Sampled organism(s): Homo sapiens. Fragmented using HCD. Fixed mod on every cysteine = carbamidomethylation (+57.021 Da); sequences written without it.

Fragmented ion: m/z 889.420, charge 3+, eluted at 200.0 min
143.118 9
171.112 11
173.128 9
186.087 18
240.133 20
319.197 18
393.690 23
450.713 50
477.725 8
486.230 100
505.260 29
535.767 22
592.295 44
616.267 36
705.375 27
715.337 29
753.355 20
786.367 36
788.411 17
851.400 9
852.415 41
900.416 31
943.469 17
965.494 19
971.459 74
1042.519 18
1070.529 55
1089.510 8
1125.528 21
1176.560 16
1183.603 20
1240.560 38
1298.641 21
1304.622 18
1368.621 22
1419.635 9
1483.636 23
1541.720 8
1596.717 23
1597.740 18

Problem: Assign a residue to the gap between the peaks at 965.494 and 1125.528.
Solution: The spacing comes out at 160.034. That corresponds to cysteine (C) with carbamidomethylation, residue mass 160.031.

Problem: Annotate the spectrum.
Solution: y3 = 319.20; y5 = 505.26; y6 = 592.30; y7 = 705.38; y8 = 852.42; y9 = 965.49; y10 = 1125.53; y11 = 1240.56; y13 = 1368.62; y14 = 1483.64; y15 = 1596.72; b6 = 616.27; b7 = 715.34; b8 = 786.37; b8^2 = 393.69; b9 = 900.42; b9^2 = 450.71; b10 = 971.46; b10^2 = 486.23; b11 = 1070.53; b11^2 = 535.77; b12 = 1183.60; b13 = 1298.64; b16 = 1541.72; y8-CH4SO = 788.41; y11-CH4SO = 1176.56; y13-CH4SO = 1304.62; y14-CH4SO = 1419.64; b10-NH3^2 = 477.73; int(VA-CO) = 143.12; int(VA) = 171.11; int(AN) = 186.09

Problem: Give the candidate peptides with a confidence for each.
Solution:
* RAEGSDVANAVLDGADCIM[Oxidation]LSGETAK (0.99)

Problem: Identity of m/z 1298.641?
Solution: The identity of the m/z 1298.641 peak is b13: the first 13 residues (RAEGSDVANAVLD), charge 1+.

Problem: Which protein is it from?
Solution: Pyruvate kinase PKM (PKM, P14618), residues 342 to 367.

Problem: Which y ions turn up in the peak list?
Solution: y3, y5, y6, y7, y8, y9, y10, y11, y13, y14 and y15.